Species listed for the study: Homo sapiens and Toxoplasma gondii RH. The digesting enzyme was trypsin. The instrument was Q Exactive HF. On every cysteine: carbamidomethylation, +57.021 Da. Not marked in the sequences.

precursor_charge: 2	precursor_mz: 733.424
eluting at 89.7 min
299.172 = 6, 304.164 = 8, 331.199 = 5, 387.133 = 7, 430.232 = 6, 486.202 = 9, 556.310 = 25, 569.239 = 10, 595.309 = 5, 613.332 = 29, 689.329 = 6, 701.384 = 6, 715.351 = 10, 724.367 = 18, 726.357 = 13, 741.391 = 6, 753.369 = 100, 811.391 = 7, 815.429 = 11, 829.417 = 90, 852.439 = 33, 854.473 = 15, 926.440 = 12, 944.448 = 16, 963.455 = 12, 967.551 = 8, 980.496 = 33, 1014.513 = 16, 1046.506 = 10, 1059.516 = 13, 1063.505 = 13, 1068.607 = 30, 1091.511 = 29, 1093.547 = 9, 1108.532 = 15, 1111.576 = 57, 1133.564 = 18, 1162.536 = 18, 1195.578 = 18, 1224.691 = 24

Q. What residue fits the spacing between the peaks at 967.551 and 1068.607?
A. Gap of 101.056 observed, consistent with residue mass 101.048 for threonine (T).

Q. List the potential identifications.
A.
* IQGVTLIQGPPGTGK: 99%

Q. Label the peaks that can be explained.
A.
| m/z | ion |
|---|---|
| 299.172 | b(3) |
| 556.310 | y(6) |
| 613.332 | y(7) |
| 724.367 | y(8)-NH3 |
| 741.391 | y(8) |
| 854.473 | y(9) |
| 967.551 | y(10) |
| 1068.607 | y(11) |
| 1224.691 | y(13) |

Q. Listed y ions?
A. y6, y7, y8, y9, y10, y11 and y13.

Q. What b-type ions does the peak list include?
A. b3.